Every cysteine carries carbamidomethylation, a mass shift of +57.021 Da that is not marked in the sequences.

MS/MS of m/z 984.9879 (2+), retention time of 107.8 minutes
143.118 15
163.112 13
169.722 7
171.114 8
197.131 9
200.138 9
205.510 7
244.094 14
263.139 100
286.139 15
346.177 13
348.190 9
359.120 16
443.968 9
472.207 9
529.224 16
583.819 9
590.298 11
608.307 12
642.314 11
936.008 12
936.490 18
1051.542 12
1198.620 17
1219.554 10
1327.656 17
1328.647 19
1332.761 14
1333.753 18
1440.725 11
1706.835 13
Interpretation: GLDQDIEFDLSKPFTPF
Confidence: 99%
Calculated mass: 1967.9517 Da
Precursor error: +4.9 ppm
Share of listed intensity explained: 65%
Bond coverage: 8 of 16
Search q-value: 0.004
Measured neutral mass: 1967.961 Da
Order taken from the database: G1-L2, Q4-D5, D9-K12, P13-T15, P16-F17
Annotation: 263.139: y(2), 608.307: y(5), 1051.542: y(9), 1198.620: y(10), 1327.656: y(11), 1440.725: y(12), 171.114: b(2), 286.139: b(3), 529.224: b(5), 642.314: b(6), 1706.835: b(15), 346.177: y(3)-18, 590.298: y(5)-18, 143.118: a(2), 244.094: int DQ, 359.120: int DQD, 472.207: int LDQD

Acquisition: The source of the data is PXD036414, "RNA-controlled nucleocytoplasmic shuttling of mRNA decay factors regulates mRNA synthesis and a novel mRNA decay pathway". The biological source of the sample is Saccharomyces cerevisiae. The study asks how nucleocytoplasmic shuttling of the yeast mRNA decay factor Xrn1, imported by the karyopherin Kap120 through two nuclear localization sequences, controls mRNA synthesis and decay. Proteomics runs profile the interactome of FLAG-tagged Xrn1 purified from yeast. The sample: treatment: anti-FLAG pull-down (bait Xrn1-FLAG); extract: SDS-PAGE in-gel tryptic digest. The digest was prepared with trypsin. Instrument and fragmentation method: Q Exactive, HCD.